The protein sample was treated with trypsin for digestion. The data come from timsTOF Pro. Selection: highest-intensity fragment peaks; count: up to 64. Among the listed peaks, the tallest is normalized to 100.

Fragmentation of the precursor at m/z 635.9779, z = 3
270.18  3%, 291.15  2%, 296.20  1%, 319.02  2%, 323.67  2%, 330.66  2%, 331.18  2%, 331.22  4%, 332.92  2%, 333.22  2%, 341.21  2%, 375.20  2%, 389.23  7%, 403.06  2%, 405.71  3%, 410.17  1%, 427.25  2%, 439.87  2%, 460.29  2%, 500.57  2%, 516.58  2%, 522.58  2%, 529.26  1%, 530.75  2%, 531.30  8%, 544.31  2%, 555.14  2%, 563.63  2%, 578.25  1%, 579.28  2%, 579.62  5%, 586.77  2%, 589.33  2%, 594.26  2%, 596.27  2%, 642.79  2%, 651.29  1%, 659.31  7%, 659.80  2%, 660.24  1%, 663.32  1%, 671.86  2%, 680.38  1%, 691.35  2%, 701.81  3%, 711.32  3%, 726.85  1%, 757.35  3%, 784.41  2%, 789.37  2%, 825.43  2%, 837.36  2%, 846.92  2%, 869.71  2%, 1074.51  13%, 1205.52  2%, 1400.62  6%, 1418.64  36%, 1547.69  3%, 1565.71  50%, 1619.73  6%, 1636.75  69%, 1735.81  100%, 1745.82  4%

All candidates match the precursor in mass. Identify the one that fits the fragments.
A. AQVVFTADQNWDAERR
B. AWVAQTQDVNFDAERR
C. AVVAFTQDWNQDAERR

C: AVVAFTQDWNQDAERR.

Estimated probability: 99%
Peak assignments:
| m/z | ion |
|---|---|
| 270.18 | b3 |
| 323.67 | y5++ |
| 331.22 | y2 |
| 341.21 | b4 |
| 531.30 | y4 |
| 579.28 | y14+++ |
| 589.33 | b6 |
| 659.31 | y10++ |
| 757.35 | y6-NH3 |
| 1074.51 | y8 |
| 1400.62 | y11-H2O |
| 1418.64 | y11 |
| 1547.69 | y12-H2O |
| 1565.71 | y12 |
| 1619.73 | y13-NH3 |
| 1636.75 | y13 |
| 1735.81 | y14 |